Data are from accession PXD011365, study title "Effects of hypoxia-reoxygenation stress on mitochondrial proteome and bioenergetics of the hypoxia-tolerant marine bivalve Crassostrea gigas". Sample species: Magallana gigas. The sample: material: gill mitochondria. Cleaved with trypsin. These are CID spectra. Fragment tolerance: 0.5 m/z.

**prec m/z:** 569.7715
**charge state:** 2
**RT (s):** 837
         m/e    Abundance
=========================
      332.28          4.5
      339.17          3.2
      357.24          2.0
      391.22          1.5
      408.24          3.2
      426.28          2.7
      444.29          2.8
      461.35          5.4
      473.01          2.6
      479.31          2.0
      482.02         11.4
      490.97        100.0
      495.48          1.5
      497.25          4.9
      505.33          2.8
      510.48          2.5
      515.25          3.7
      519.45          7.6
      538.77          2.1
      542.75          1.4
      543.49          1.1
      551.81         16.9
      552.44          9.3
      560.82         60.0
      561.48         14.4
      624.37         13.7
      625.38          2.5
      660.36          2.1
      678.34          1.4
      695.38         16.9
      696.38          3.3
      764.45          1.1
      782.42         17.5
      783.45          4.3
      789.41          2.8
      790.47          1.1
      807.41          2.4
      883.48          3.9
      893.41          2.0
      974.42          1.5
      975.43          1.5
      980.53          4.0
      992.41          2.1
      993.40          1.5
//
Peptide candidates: {"TGPTSAYEGQK": "99%"}
Modifications: none
Formula: C48H75N13O19
Theoretical neutral mass: 1137.5302 Da
Error: -1.6 ppm
Share of listed intensity explained: 80%
Backbone bonds with an ion: 9 of 10
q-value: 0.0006
Neutral mass: 1137.528 Da
Order not fixed by the main ion series: G9-Q10
Fragment assignments: 332.28 [y3] | 461.35 [y4] | 624.37 [y5] | 695.38 [y6] | 782.42 [y7] | 883.48 [y8] | 980.53 [y9] | 490.97 [y9^2] | 519.45 [y10^2] | 357.24 [b4] | 515.25 [b6] | 807.41 [b8] | 992.41 [b10] | 764.45 [y7-H2O] | 482.02 [y9-H2O^2] | 426.28 [b5-H2O] | 497.25 [b6-H2O] | 660.36 [b7-H2O] | 789.41 [b8-H2O] | 975.43 [b10-NH3] | 560.82 [precursor-H2O^2] | 625.38 [y5 13C] | 696.38 [y6 13C] | 783.45 [y7 13C] | 790.47 [b8-H2O 13C] | 993.40 [b10 13C]